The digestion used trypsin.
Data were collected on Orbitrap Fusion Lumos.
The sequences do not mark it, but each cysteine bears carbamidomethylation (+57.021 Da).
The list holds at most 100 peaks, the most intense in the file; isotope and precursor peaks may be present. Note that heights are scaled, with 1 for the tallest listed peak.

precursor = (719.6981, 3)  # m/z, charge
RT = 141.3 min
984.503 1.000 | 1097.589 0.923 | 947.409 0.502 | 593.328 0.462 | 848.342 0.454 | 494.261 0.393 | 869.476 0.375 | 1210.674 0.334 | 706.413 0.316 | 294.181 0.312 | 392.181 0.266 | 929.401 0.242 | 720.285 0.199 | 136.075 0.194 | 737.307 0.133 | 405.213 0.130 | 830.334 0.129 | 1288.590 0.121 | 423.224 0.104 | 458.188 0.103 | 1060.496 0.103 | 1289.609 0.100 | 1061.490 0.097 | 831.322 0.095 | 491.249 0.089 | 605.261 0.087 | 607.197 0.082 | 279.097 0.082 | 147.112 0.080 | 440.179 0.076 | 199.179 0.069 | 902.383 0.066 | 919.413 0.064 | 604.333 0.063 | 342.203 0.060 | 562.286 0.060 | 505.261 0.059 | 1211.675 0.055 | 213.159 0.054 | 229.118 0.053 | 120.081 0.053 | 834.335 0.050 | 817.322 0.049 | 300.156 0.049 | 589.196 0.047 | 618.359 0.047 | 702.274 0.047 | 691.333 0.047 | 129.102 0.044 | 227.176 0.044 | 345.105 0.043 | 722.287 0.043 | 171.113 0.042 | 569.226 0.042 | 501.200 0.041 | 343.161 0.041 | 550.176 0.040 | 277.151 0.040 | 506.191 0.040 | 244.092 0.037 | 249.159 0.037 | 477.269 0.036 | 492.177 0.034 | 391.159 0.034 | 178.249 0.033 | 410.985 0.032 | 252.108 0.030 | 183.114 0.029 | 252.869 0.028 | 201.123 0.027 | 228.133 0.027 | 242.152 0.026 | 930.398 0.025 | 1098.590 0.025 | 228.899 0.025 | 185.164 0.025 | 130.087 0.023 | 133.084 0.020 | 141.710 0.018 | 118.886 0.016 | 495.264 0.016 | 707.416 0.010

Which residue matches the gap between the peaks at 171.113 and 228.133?
A difference of 57.020 is observed; it matches glycine (G), residue mass 57.021.

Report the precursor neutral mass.
2156.072 Da, where the mass equals 3 times (m/z − 1.00728).

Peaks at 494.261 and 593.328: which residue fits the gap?
Observed difference: 99.067. Matching residue: valine (V). Residue mass: 99.068.

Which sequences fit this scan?
1. LGGDDFDQVIIDYLVAEFK [99%]

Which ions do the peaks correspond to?
- 120.081: immonium F
- 129.102: y1-H2O
- 130.087: y1-NH3
- 136.075: immonium Y
- 147.112: y1
- 171.113: b2
- 185.164: int VI-CO
- 199.179: int II-CO
- 201.123: int ID-CO
- 213.159: int VI
- 227.176: int II
- 228.133: b3
- 229.118: int ID
- 244.092: int DQ
- 277.151: y2-NH3
- 279.097: int DY
- 294.181: y2
- 300.156: int VAE
- 342.203: int IID
- 343.161: b4
- 345.105: int GGDD
- 391.159: int FDQ
- 392.181: int IDY
- 405.213: y3-H2O
- 423.224: y3
- 440.179: b5-H2O
- 458.188: b5
- 491.249: int DYLV
- 494.261: y4
- 495.264: y4 iso1
- 506.191: int DFDQ
- 593.328: y5
- 605.261: b6
- 702.274: b7-H2O
- 706.413: y6
- 707.416: y6 iso1
- 830.334: b8-H2O
- 831.322: b8-NH3
- 848.342: b8
- 869.476: y7
- 919.413: a9
- 929.401: b9-H2O
- 930.398: b9-H2O iso1
- 947.409: b9
- 984.503: y8
- 1060.496: b10
- 1097.589: y9
- 1098.590: y9 iso1
- 1210.674: y10
- 1211.675: y10 iso1

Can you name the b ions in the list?
b2, b3, b4, b5, b6, b8, b9 and b10.

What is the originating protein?
Chaperone protein DnaK (dnaK, P45554), residues 197 to 215.

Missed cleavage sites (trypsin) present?
No site was missed.